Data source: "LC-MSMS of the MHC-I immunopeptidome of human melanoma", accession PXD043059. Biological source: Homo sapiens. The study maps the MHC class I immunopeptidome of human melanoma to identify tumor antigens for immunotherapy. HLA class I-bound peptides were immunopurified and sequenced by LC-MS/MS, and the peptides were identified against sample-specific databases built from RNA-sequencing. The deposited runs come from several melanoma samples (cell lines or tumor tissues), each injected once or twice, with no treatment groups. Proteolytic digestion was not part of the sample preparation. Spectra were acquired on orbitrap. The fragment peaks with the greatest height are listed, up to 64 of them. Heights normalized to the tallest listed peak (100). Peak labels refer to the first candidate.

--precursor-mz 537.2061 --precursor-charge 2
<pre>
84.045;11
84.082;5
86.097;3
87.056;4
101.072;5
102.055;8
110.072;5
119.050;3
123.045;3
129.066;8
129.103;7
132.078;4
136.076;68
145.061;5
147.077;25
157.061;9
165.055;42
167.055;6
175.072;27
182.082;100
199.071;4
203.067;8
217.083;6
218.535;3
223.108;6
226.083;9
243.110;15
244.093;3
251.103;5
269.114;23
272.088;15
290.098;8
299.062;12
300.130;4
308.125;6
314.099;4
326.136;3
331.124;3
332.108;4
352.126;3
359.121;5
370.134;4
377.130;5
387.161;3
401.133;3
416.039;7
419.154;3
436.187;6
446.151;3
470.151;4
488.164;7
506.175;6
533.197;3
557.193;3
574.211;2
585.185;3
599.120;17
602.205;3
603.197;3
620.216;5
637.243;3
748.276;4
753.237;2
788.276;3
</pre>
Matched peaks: 182.082 y1, 269.114 y2, 326.136 y3, 175.072 b2, 290.098 b3, 377.130 b4, 506.175 b5, 620.216 b6, 748.276 b7, 251.103 y2-18, 308.125 y3-18, 436.187 y4-18, 157.061 b2-18, 272.088 b3-18, 359.121 b4-18, 488.164 b5-18, 602.205 b6-18, 603.197 b6-17, 788.276 b8-17, 147.077 a2, 145.061 internal GS, 199.071 internal SE-18, 203.067 internal SD, 217.083 internal SE, 226.083 internal EN-18, 243.110 internal NQ, 244.093 internal EN, 300.130 internal NQG, 314.099 internal DSE-18, 331.124 internal SEN, 332.108 internal DSE, 387.161 internal NQGS, 446.151 internal DSEN, 84.045 immonium E-18, 87.056 immonium N, 101.072 immonium Q, 102.055 immonium E, 136.076 immonium Y
Putative peptide: SSDSENQGSY - secure, 99%
Monoisotopic mass: 1072.3945 Da
Share of listed intensity explained: 73%
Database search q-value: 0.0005
Protein: RalBP1-associated Eps domain-containing protein 1 (REPS1, Q96D71)
Residues: 117-126
Protein's organism: Homo sapiens
Precursor neutral mass: 1072.398 Da